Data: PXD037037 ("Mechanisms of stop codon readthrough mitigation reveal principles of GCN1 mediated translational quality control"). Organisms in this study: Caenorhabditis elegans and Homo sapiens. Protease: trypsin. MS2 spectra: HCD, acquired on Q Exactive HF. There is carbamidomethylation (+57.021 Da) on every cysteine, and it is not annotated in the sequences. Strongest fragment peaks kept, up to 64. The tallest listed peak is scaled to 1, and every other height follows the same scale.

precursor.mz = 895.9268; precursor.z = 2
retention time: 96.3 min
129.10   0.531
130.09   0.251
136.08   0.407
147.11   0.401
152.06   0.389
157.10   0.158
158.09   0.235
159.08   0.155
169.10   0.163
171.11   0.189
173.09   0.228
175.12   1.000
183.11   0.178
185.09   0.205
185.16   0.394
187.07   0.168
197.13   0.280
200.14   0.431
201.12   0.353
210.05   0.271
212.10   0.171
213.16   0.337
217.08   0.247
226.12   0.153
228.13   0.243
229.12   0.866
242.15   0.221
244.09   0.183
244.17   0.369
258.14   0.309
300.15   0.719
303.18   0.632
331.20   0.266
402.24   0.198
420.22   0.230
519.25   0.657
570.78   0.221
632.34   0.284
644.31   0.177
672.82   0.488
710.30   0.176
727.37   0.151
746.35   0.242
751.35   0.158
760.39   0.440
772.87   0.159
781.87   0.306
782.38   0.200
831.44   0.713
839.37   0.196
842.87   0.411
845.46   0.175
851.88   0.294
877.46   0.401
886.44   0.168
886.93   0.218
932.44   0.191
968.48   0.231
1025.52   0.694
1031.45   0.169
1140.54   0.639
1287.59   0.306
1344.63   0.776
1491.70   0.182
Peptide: LDAFGFDGHAQISEQR (prob. 99%)
Mods: none
Molecular formula: C78H115N23O26
Monoisotopic mass: 1789.8384 Da
Error: +0.4 ppm
Matched intensity: 56%
Bonds covered: 14 of 15
Source protein: Ras GTPase-activating protein-binding protein gtbp-1 (gtbp-1, Q21351)
Position in protein: 412-427
Measured neutral mass: 1789.839 Da
Order taken from the database: S13-E14
Ions assigned: 175.12 = y1 | 229.12 = b2 | 1344.63 = y12 | 300.15 = b3 | 831.44 = y7 | 1025.52 = y9 | 519.25 = y4 | 1140.54 = y10 | 303.18 = y2 | 672.82 = y12^2 | 760.39 = y6 | 201.12 = a2 | 1287.59 = y11 | 781.87 = y14^2 | 632.34 = y5 | 217.08 = SE internal | 746.35 = y13^2 | 158.09 = y1-17 | 968.48 = y8 | 570.78 = y10^2 | 242.15 = QI internal | 886.93 = precursor-18^2 | 839.37 = y15^2 | 1491.70 = y13 | 644.31 = y11^2 | 1031.45 = b10 | 187.07 = DA internal | 772.87 = y14-18^2 | 159.08 = DA-28 internal